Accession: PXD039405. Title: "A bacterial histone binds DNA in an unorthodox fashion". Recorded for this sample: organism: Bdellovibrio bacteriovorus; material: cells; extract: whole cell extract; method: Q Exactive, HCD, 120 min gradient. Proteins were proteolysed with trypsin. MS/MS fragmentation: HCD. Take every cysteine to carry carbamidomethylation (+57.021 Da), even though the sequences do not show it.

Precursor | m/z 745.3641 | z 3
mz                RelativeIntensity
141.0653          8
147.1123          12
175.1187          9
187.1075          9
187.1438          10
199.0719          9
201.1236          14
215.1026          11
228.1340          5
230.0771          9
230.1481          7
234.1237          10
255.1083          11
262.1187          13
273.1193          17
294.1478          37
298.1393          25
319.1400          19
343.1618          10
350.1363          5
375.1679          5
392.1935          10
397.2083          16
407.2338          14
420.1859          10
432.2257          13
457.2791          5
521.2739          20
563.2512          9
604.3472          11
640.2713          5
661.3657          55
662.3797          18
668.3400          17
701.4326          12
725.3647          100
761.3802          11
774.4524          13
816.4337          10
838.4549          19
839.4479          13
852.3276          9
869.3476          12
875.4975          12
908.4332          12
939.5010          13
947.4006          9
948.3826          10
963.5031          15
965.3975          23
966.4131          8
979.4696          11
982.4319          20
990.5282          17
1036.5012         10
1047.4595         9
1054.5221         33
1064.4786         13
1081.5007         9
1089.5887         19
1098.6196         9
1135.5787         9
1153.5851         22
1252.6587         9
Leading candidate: GTNFGYDNLVVDTLGFNIM(+15.99)K
Confidence in the match: high
Chemical formula: C100H152N24O32S
Error: -0.9 ppm
Share of listed intensity explained: 74%
Bond coverage: 15 of 19
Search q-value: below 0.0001
Protein's organism: Bdellovibrio bacteriovorus
Precursor neutral mass: 2233.070 Da
Order taken from the database: G1-N3, G5-Y6, D7-N8
Fragment assignments:
147.11  y1+
294.15  y2+
407.23  y3+
521.27  y4+
668.34  y5+
725.36  y6+
838.45  y7+
939.50  y8+
1054.52  y9+
1153.59  y10+
1252.66  y11+
273.12  b3+
420.19  b4+
640.27  b6+
869.35  b8+
982.43  b9+
1081.50  b10+
230.15  y2-CH4SO+
457.28  y4-CH4SO+
604.35  y5-CH4SO+
661.37  y6-CH4SO+
774.45  y7-CH4SO+
875.50  y8-CH4SO+
990.53  y9-CH4SO+
1036.50  y9-H2O+
1089.59  y10-CH4SO+
1135.58  y10-H2O+
141.07  b2-H2O+
255.11  b3-H2O+
852.33  b8-NH3+
965.40  b9-NH3+
1064.48  b10-NH3+
392.19  a4+
187.11  VD-CO internal
215.10  VD internal
228.13  NL internal
230.08  DN internal
234.12  NF-CO internal
262.12  NF internal
319.14  NFG internal
343.16  DNL internal
375.17  NIM(+15.99) internal
432.23  LGFN internal